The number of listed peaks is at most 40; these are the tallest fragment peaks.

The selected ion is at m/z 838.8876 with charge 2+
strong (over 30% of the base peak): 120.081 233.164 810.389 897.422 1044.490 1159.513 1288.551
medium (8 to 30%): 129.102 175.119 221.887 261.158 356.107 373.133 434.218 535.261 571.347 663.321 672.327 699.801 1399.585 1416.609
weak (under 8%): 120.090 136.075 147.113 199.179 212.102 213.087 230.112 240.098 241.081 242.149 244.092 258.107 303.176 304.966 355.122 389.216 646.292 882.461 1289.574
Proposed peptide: FIQEDFSFQTMQR, 0.99
Mods: none
Elemental formula: C75H109N19O23S
Calculated monoisotopic mass: 1675.7664 Da
Precursor mass error: -3.5 ppm
Share of listed intensity explained: 81%
Cleavages seen: 11 of 12
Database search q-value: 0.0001
Protein: E3 ubiquitin-protein ligase DZIP3 (Dzip3, Q7TPV2)
Protein positions: 76-88
Observed mass: 1675.761 Da
Residues the ladder does not order: F1-I2
Peak assignments: immonium F 120.08 | y1 175.12 | internal QT-H2O 212.10 | internal QT 230.11 | a2 233.16 | internal QE-H2O 240.10 | internal IQ 242.15 | internal QE 258.11 | b2 261.16 | y2 303.18 | internal QED-H2O 355.12 | internal QED 373.13 | b3 389.22 | y3 434.22 | y4 535.26 | y5-NH3 646.29 | y5 663.32 | y11-H2O++ 699.80 | y6 810.39 | y7 897.42 | y8 1044.49 | y9 1159.51 | y10 1288.55 | y11-NH3 1399.59 | y11 1416.61

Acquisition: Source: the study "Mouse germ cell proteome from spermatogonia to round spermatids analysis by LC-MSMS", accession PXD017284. The sample under study is from Mus musculus. Protease used: trypsin. MS2 spectra: HCD, acquired on Q Exactive HF.